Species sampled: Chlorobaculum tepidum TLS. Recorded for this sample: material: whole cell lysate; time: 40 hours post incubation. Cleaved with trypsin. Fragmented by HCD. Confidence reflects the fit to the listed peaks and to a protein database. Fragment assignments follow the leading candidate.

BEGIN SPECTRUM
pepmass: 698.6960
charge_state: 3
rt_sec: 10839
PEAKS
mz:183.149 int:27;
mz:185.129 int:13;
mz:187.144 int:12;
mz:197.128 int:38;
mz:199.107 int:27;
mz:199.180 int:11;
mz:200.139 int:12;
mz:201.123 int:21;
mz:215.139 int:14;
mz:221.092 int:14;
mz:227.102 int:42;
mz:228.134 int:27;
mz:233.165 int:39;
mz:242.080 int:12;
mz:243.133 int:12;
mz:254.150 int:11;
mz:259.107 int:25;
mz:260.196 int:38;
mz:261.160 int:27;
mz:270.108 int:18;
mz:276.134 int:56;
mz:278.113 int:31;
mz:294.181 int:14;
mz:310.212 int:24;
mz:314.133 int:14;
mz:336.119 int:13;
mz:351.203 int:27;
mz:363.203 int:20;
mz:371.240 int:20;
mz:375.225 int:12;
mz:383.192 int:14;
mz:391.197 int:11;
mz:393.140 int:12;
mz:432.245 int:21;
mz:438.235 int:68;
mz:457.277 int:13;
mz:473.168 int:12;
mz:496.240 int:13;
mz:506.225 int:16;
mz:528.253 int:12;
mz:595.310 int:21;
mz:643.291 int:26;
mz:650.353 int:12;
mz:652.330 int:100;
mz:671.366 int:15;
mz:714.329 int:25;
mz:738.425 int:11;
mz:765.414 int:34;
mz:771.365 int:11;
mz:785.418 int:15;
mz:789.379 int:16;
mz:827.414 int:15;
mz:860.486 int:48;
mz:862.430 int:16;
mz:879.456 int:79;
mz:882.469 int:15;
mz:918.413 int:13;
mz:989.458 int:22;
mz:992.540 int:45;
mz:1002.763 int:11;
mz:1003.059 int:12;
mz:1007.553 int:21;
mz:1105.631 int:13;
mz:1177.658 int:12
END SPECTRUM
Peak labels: 260.196 = y2 +LK; 375.225 = y3 +D; 432.245 = y4 +G; 595.310 = y5 +Y; 652.330 = y6 +G; 765.414 = y7 +I; 879.456 = y8 +N; 992.540 = y9 +L; 1105.631 = y10 +L; 276.134 = b2 +FQ; 789.379 = b7; 918.413 = b8 +E; 989.458 = b9 +A; 862.430 = y8-NH3; 259.107 = b2-NH3; 771.365 = b7-H2O; 278.113 = int GYG; 314.133 = int PES; 336.119 = int YGD; 391.197 = int IGYG; 393.140 = int GYGD; 643.291 = int PESSLE
Interpretation: FQPESSLEALLNIGYGDLK
Confidence: high
Modifications: none | Molecular formula: C95H148N22O31 | Monoisotopic mass: 2093.0681 Da | Precursor mass error: -0.9 ppm | Protein match: SPOR domain-containing protein (CT1827, Q8KBG0) | Location: 184-202 | Observed mass: 2093.066 Da